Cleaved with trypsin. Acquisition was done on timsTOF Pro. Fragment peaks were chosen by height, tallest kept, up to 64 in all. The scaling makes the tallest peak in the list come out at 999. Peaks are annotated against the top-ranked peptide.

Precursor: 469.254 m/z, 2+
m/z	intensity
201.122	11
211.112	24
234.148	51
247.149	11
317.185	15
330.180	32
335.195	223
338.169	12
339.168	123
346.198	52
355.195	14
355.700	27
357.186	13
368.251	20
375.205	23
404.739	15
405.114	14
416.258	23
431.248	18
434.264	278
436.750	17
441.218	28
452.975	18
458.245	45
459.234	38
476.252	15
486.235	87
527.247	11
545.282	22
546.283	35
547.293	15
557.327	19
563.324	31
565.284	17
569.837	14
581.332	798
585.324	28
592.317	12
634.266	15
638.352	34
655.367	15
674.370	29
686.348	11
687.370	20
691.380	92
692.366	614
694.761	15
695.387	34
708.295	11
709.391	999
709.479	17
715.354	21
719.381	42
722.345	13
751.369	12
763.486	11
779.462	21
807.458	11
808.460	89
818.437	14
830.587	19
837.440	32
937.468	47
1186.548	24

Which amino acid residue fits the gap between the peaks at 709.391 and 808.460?
Here the gap is 99.069, a match for valine (V) with its residue mass of 99.068.

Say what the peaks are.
{"709.391": "y_6", "581.332": "y_5", "692.366": "y_6-NH3", "434.264": "y_4", "335.195": "y_3", "339.168": "b_3-H2O", "691.380": "y_6-H2O", "808.460": "y_7", "486.235": "b_4-H2O", "346.198": "y_6-H2O++", "234.148": "y_2", "563.324": "y_5-H2O", "211.112": "b_2-H2O", "375.205": "int. VQF", "416.258": "y_4-H2O", "404.739": "y_7++", "317.185": "y_3-H2O", "476.252": "int. QFVT", "355.195": "y_6++", "686.348": "b_6-H2O", "201.122": "a_2"}

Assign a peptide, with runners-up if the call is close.
EVQFVTSK (very high, 99%)

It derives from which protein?
C-CAP/cofactor C-like domain-containing protein (L914_02375, W2P2Z8), residues 169 to 176 (other genes whose proteins hold it: 10).

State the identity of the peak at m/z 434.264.
The peak at m/z 434.264 comes from y_4, that is, the last 4 residues (VTSK), charge 1+.

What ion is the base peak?
The peak at m/z 709.391 belongs to y_6, i.e. the last 6 residues (QFVTSK), charge 1+.